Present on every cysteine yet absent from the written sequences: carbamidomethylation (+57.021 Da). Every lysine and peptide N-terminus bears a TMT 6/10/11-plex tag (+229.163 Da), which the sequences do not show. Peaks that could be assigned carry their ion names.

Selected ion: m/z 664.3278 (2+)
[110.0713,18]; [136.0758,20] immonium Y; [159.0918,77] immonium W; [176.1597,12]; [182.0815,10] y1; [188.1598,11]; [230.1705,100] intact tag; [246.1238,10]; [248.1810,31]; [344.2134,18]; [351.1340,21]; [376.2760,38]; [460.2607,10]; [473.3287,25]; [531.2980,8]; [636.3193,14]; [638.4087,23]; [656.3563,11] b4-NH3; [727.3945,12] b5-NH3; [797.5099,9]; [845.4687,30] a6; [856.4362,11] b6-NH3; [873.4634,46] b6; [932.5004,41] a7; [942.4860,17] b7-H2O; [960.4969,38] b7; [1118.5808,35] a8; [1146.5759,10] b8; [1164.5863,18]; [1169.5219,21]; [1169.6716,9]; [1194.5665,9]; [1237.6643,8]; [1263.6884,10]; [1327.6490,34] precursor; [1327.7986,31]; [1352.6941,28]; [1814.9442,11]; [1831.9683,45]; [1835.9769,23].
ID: SRAEAESWY
Confidence in the match: moderate
Measured neutral mass: 1326.641 Da

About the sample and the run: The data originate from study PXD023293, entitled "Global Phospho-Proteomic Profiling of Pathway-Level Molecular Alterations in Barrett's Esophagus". Origin (species): Homo sapiens. Experimental condition: material: esophageal biopsy; multiplexed: Barrett's esophagus, paired adjacent normal and non-Barrett's control biopsies. Digestion was done with trypsin. Measurements were performed with Q Exactive HF-X as the instrument. Multiply charged fragments may be listed at their singly charged m/z, since the data were charge-deconvoluted.